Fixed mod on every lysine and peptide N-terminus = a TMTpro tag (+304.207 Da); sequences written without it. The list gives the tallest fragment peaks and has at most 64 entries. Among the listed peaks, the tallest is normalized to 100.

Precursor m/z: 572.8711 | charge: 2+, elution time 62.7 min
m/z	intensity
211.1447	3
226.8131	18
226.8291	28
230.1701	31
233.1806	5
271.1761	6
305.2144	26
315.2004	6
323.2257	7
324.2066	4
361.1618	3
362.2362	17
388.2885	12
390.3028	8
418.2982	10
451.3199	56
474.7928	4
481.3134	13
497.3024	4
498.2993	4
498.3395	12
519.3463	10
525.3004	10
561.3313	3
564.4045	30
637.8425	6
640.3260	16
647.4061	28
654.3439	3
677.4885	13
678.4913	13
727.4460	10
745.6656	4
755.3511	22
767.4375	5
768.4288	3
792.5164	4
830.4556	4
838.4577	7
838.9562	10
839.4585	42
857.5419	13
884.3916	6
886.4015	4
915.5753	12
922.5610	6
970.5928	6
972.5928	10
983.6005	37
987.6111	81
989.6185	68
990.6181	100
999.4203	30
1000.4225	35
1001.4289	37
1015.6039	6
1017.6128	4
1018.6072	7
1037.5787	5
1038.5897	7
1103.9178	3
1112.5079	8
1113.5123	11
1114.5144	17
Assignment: LTQPLLR, 90%
Molecular formula: C46[13C]7H94N12[15N]2O13 | Mass error: -2.1 ppm | Intensity explained: 13% | Backbone bonds with an ion: 4 of 6 | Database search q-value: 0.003
Identified fragments: 271.1761 y2-NH3; 305.2144 whole tag; 390.3028 a1; 418.2982 b1; 481.3134 y4-NH3; 498.3395 y4; 519.3463 b2; 647.4061 b3; 727.4460 y6; 857.5419 b5

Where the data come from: For digestion, trypsin was used. MS used: Orbitrap Fusion Lumos.